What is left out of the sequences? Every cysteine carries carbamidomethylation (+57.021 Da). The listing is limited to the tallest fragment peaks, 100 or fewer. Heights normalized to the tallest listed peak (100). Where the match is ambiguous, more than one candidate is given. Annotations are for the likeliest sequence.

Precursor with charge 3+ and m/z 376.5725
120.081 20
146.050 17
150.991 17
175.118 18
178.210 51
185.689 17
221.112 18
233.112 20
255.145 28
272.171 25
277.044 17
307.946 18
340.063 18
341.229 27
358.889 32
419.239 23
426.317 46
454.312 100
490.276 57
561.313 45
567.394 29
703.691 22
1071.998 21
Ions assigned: 175.118: y(1), 272.171: y(2), 419.239: y(3), 490.276: y(4), 561.313: y(5), 341.229: b(3), 454.312: b(4), 567.394: b(5), 255.145: y(2)-NH3, 426.317: a(4), 120.081: imm. F
Possible identities: {"RLALLAAFPR": 0.99}
Modifications: none | Formula: C53H90N16O11 | Monoisotopic mass: 1126.6975 Da | Mass error: -1.6 ppm | Backbone bonds with an ion: 7 of 9 | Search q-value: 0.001 | Species: Mycolicibacterium smegmatis | Observed mass: 1126.696 Da | Order taken from the database: R1-A3

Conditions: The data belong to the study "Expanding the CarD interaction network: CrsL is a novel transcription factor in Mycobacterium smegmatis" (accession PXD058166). Origin (species): Mycolicibacterium smegmatis. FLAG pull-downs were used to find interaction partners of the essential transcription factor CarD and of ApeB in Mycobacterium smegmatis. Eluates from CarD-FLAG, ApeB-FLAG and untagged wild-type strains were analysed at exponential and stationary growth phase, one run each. Digestion protease: trypsin. Acquisition: HCD on Orbitrap Fusion Lumos.